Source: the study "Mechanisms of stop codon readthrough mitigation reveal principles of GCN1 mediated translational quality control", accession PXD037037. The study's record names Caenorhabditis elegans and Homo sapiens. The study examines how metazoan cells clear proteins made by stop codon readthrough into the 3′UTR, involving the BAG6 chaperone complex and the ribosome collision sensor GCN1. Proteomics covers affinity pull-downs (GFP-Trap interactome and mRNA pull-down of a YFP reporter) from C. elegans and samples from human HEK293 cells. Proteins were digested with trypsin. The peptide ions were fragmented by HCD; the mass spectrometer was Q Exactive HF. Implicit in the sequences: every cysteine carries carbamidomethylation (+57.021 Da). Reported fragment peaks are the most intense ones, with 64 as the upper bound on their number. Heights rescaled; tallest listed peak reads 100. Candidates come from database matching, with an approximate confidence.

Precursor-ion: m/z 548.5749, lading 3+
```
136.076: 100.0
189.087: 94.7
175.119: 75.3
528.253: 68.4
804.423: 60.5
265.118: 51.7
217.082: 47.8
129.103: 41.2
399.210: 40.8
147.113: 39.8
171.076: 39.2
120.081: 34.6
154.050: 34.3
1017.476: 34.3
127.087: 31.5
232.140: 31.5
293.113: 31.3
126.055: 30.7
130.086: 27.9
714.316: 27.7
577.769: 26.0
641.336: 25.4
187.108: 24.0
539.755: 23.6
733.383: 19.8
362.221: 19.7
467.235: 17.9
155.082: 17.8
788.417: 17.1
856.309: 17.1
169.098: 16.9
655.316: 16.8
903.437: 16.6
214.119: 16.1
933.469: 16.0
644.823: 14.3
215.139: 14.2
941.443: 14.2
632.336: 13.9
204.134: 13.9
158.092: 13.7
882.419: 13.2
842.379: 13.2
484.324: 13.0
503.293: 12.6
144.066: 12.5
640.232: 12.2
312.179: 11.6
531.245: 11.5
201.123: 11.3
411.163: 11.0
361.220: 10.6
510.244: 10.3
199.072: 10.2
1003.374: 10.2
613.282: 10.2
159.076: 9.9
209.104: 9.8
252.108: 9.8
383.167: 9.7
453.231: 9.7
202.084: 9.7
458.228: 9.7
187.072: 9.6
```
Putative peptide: SEDSAHNDFIESHR
Certainty: very strong
Mods: none
Molecular formula: C67H98N22O27
Mass error: +3.5 ppm
Matched intensity: 37%
Bonds covered: 11 of 13
Residues the ladder does not order: S1-E2, D3-S4
Fragment matches:
  175.119 y1+
  312.179 y2+
  399.210 y3+
  528.253 y4+
  641.336 y5+
  903.437 y7+
  1017.476 y8+
  577.769 y9++
  613.282 y10++
  714.316 y12++
  217.082 b2+
  856.309 b8+
  1003.374 b9+
  158.092 y1-NH3+
  510.244 y4-H2O+
  199.072 b2-H2O+
  189.087 a2+
  411.163 DSAH internal
  120.081 immonium F